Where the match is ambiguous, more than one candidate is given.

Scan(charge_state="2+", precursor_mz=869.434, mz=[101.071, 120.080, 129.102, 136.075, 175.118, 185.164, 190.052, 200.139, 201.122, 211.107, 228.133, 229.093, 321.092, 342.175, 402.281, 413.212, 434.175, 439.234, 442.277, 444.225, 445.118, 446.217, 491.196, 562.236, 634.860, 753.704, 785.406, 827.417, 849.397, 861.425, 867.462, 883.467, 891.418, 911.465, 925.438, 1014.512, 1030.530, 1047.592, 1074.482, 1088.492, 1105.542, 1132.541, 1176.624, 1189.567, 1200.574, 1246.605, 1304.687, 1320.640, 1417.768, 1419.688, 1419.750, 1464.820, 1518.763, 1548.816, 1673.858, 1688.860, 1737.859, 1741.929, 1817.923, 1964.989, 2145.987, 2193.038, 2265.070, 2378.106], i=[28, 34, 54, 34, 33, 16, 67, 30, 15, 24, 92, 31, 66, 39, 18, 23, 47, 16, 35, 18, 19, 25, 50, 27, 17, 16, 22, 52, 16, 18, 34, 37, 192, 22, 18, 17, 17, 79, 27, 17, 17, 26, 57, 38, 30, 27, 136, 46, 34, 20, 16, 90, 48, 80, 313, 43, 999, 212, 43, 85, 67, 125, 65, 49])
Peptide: (ac)-M(ox)MLGAEGGEGFVVKVR
Confidence: high, 99%
PTMs: acetylation on the N-terminus and oxidation on M1
Chemical formula: C75H124N20O23S2
Theoretical neutral mass: 1736.8590 Da
Bond coverage: 8 of 15
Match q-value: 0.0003
Protein's organism: Mus musculus
Precursor neutral mass: 1736.853 Da
Annotation: precursor = 1737.859, y13 = 1304.687, y15 = 1548.816, y10 = 1047.592, b1 = 190.052, b2 = 321.092, y11 = 1176.624, b4 = 491.196, b3 = 434.175, imm(F) = 120.080, y14 = 1417.768, y1 = 175.118, b5 = 562.236, y3 = 402.281

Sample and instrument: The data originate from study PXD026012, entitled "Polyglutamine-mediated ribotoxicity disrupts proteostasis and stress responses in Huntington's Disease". Organisms in this study: Homo sapiens and Mus musculus. Sample details: method: HCD, Orbitrap MS/MS peak list (MaxQuant). The enzyme used for digestion was trypsin. Fragment peaks have been charge-reduced to 1+ wherever their charge could be determined.